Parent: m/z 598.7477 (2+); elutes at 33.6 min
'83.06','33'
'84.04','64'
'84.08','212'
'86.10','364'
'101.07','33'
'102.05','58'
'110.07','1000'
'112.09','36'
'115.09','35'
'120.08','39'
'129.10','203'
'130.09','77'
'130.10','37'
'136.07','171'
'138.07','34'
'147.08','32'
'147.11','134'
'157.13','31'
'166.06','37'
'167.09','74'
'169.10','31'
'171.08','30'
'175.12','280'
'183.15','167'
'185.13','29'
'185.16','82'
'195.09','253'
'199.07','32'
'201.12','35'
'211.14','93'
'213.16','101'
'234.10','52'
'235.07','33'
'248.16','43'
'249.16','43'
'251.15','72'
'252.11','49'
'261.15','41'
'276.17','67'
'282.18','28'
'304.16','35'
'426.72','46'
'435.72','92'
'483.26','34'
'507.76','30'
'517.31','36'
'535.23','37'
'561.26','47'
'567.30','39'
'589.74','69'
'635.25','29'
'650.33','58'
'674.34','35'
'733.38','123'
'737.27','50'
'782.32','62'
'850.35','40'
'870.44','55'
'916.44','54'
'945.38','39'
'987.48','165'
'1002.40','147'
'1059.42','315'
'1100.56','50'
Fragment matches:
110.07,imm H
112.09,imm R-17
120.08,imm F
136.07,imm Y
167.09,a2
175.12,y1
195.09,b2
234.10,b3-18
252.11,b3
589.74,parent-18^2
635.25,y5
782.32,y6
945.38,y7
1002.40,y8
1059.42,y9
Ranked matches:
  HGGYFNC[Carbamidomethyl]ADR (99%)
Formula: C50H69N17O16S; Theoretical neutral mass: 1195.4829 Da; Precursor error: -1.7 ppm; Intensity explained: 44%; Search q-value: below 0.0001; From protein: Alpha-L-fucosidase (FUCA1, A0A671U1Y4); Location: 265-274; Taxon: Sparus aurata

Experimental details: The sample derives from Sparus aurata. Experimental condition: material: skin mucus; treatment: repeated net-handling. Protease for the digest: trypsin. The measurements were made on Q Exactive.